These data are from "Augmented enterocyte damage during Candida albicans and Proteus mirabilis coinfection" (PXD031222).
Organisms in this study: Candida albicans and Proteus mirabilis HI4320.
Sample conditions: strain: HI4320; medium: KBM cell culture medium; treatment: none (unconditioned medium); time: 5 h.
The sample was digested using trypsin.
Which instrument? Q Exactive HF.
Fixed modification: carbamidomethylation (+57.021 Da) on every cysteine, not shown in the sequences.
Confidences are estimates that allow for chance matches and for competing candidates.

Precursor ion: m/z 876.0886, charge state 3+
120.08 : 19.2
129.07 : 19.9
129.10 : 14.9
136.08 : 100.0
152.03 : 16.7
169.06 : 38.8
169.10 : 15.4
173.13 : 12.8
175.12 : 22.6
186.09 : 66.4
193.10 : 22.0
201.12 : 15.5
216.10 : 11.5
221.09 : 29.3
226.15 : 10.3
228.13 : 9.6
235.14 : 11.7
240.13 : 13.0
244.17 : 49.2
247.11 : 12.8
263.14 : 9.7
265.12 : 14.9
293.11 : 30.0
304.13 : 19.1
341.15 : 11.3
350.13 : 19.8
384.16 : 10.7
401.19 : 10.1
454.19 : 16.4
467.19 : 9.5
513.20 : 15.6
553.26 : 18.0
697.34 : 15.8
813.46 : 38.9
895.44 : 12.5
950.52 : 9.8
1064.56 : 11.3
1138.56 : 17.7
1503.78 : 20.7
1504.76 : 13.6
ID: GQYGYEYVLNTSINEVVCHGVPK, probability 60%; none of these, probability 40%
Annotated peaks:
120.08 : 19.2 [none]
129.07 : 19.9 [none]
129.10 : 14.9 [y(1)-H2O]
136.08 : 100.0 [imm. Y]
152.03 : 16.7 [none]
169.06 : 38.8 [b(2)-NH3]
169.10 : 15.4 [none]
173.13 : 12.8 [none]
175.12 : 22.6 [none]
186.09 : 66.4 [b(2)]
193.10 : 22.0 [none]
201.12 : 15.5 [none]
216.10 : 11.5 [none]
221.09 : 29.3 [none]
226.15 : 10.3 [y(2)-H2O]
228.13 : 9.6 [none]
235.14 : 11.7 [none]
240.13 : 13.0 [none]
244.17 : 49.2 [y(2)]
247.11 : 12.8 [none]
263.14 : 9.7 [none]
265.12 : 14.9 [none]
293.11 : 30.0 [none]
304.13 : 19.1 [none]
341.15 : 11.3 [none]
350.13 : 19.8 [int(GYE)]
384.16 : 10.7 [int(YGY)]
401.19 : 10.1 [none]
454.19 : 16.4 [int(VCHG)]
467.19 : 9.5 [none]
513.20 : 15.6 [int(YGYE)]
553.26 : 18.0 [none]
697.34 : 15.8 [y(6)]
813.46 : 38.9 [none]
895.44 : 12.5 [none]
950.52 : 9.8 [none]
1064.56 : 11.3 [none]
1138.56 : 17.7 [y(10)]
1503.78 : 20.7 [none]
1504.76 : 13.6 [none]